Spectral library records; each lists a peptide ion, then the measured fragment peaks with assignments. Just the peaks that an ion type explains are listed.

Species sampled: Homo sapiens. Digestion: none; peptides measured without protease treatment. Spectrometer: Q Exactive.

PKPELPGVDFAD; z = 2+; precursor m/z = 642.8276
120.081|1.00 = immonium F
134.045|0.17 = y1
205.082|0.28 = y2
226.155|0.44 = b2
254.150|0.13 = int. PGV
334.139|0.10 = y3-H2O
340.187|0.31 = int. PEL
369.177|0.31 = int. PGVD
516.245|0.14 = int. PGVDF
565.334|0.23 = b5
587.282|0.08 = int. PGVDFA
593.330|0.11 = int. PELPGV
720.317|0.32 = y7
818.485|0.16 = b8
933.506|0.33 = b9
Probability: 0.99